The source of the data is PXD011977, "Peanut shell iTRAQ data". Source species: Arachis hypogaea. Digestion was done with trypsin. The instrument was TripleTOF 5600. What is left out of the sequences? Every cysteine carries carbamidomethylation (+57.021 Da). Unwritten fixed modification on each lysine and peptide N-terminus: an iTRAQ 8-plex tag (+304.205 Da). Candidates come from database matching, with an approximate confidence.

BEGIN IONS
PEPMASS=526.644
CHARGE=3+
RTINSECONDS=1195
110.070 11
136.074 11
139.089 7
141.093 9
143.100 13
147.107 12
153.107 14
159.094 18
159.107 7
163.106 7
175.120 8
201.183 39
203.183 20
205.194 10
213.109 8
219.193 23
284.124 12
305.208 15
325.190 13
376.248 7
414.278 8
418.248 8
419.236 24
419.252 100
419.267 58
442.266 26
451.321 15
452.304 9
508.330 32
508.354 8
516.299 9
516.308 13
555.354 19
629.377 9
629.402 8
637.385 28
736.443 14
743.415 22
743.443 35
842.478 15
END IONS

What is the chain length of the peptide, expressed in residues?
Length: 9 residues.

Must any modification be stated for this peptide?
No reportable modification.

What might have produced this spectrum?
1. NPLNVVEGK, 0.99

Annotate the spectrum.
305.208 (cleaved tag); 325.190 (int. PLN); 418.248 (y5++); 419.252 (b1); 451.321 (y1); 508.330 (y2); 516.308 (b2); 629.402 (b3); 637.385 (y3); 736.443 (y4); 743.443 (b4); 842.478 (b5)

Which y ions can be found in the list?
y1, y2, y3, y4 and y5.

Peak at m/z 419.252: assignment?
m/z 419.252, ion b1, the first residue (N), charge 1+.